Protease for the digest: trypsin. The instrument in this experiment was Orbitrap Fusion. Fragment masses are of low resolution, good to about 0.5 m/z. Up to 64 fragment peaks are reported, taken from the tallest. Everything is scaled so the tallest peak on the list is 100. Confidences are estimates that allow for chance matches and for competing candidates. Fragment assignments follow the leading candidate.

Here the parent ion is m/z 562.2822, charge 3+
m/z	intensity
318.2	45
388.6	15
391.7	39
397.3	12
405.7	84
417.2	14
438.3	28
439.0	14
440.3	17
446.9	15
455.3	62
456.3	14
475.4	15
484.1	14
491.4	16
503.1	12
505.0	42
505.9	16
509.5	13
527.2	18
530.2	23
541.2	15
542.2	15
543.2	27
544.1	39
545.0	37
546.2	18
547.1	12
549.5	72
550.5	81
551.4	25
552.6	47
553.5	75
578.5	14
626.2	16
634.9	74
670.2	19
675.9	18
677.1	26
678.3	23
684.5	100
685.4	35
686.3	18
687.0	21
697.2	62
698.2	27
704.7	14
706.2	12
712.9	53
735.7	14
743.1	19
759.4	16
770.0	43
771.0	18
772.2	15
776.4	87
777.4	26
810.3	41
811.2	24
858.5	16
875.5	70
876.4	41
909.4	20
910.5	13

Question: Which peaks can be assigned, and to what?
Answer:
| m/z | ion |
|---|---|
| 318.2 | y3+ |
| 417.2 | y4+ |
| 530.2 | y5+ |
| 776.4 | y7+ |
| 388.6 | y7++ |
| 875.5 | y8+ |
| 438.3 | y8++ |
| 697.2 | b6+ |
| 810.3 | b7+ |
| 405.7 | b7++ |
| 909.4 | b8+ |
| 455.3 | b8++ |
| 505.0 | b9++ |
| 578.5 | b10++ |
| 634.9 | b11++ |
| 684.5 | b12++ |
| 712.9 | b13++ |
| 770.0 | b14++ |
| 698.2 | b6+ iso1 |
| 777.4 | y7+ iso1 |
| 811.2 | b7+ iso1 |
| 876.4 | y8+ iso1 |
| 910.5 | b8+ iso1 |

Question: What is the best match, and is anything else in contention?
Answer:
1. DHTDNNIVVM[Oxidation]LVGNK, near certain, 99%

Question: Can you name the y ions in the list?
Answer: y3, y4, y5, y7 and y8.

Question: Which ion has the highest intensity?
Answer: The signal at m/z 684.5 corresponds to b12++, namely the first 12 residues (DHTDNNIVVMLV), charge 2+.

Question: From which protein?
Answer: Uncharacterized protein (KP509_34G031100, A0A8T2QJV1), residues 112 to 126 (shared; other genes: 2).